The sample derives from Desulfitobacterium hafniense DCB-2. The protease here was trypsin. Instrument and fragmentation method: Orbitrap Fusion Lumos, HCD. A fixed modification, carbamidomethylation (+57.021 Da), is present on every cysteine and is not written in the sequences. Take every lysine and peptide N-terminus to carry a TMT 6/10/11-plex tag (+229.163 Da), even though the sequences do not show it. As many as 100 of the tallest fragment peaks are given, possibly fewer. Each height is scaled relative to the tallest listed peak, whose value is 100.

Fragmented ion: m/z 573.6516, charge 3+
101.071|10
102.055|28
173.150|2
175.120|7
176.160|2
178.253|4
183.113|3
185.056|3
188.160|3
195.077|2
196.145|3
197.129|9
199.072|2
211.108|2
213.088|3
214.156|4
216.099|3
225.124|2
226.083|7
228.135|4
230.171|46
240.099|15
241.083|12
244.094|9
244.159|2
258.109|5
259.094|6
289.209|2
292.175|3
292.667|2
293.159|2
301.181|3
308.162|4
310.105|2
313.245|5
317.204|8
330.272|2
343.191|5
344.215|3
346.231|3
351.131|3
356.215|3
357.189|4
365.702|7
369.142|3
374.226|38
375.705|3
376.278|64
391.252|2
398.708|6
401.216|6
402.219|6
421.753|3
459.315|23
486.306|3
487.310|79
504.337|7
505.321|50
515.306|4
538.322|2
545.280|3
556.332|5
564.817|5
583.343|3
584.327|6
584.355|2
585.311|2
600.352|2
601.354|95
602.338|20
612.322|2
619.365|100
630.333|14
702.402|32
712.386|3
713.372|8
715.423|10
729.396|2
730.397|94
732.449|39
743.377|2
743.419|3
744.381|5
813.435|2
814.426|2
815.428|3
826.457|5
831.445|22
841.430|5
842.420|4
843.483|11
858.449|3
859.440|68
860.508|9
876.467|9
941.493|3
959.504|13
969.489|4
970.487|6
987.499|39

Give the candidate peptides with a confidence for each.
* SGLNEEQLNEK: 0.99

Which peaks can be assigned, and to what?
Imm-Q = 101.071, Imm-E = 102.055, int. NE-CO = 216.099, int. NE-H2O = 226.083, int. LN = 228.135, tag ion = 230.171, int. EQ-H2O = 240.099, int. EE-H2O = 241.083, int. NE = 244.094, y2-H2O++ = 244.159, int. EQ = 258.109, int. EE = 259.094, a1 = 289.209, y3-H2O++ = 301.181, b1 = 317.204, a2 = 346.231, b2-H2O = 356.215, b2 = 374.226, y1 = 376.278, y5-H2O++ = 421.753, a3 = 459.315, b3 = 487.310, y2 = 505.321, b4-H2O = 583.343, b4-NH3 = 584.327, b4 = 601.354, y3-NH3 = 602.338, y3 = 619.365, a5 = 702.402, b5-H2O = 712.386, b5-NH3 = 713.372, y4-NH3 = 715.423, b5 = 730.397, y4 = 732.449, a6 = 831.445, b6-H2O = 841.430, b6-NH3 = 842.420, y5-NH3 = 843.483, b6 = 859.440, y5 = 860.508, a7 = 959.504, b7-H2O = 969.489, b7 = 987.499

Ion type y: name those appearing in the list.
y1, y2, y3, y4 and y5.

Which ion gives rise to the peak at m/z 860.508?
m/z 860.508 represents y5, namely the last 5 residues (QLNEK), charge 1+.

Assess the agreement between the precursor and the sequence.
m/z (calc) = 573.6490; error = +4.5 ppm.

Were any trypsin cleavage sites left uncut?
The peptide contains none.